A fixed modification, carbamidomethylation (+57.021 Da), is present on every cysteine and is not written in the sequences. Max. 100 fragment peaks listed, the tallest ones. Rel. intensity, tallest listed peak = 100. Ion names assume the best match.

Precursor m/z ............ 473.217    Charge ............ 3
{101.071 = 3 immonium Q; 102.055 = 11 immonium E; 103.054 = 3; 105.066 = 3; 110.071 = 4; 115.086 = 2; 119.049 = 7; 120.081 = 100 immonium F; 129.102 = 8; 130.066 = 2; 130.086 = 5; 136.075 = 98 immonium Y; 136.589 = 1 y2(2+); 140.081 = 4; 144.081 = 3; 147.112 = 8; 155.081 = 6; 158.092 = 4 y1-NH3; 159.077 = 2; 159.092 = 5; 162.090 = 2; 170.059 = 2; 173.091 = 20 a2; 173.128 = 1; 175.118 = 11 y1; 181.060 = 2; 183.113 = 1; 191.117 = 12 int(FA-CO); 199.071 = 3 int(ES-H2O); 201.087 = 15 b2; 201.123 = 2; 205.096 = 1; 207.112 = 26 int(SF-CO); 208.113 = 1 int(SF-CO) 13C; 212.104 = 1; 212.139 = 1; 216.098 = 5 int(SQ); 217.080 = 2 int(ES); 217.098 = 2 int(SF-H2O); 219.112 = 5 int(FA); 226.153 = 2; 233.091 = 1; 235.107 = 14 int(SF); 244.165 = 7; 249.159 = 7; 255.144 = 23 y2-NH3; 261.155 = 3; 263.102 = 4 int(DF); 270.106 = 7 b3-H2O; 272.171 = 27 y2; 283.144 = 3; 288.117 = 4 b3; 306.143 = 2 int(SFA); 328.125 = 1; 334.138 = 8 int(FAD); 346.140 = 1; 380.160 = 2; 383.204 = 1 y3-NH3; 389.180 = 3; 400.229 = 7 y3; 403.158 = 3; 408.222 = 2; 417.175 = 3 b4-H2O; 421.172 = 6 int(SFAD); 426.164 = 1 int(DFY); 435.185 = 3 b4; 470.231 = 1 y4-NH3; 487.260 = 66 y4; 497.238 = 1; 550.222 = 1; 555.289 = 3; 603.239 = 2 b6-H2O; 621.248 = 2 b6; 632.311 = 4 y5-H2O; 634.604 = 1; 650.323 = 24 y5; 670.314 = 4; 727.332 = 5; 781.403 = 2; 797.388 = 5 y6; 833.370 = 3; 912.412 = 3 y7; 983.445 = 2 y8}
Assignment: AESFADFYSQPR
Probability correct: 0.99
PTMs: none
Molecular formula: C64H88N16O21
Theoretical neutral mass: 1416.6310 Da
Matched intensity: 80%
Backbone bonds with an ion: 10 of 11
Measured neutral mass: 1416.629 Da
Order taken from the database: A1-E2

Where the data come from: Cleaved with trypsin. What were the spectra measured on? Q Exactive. The peak lists were processed by MaxQuant, which moves fragments of known charge to their 1+ m/z.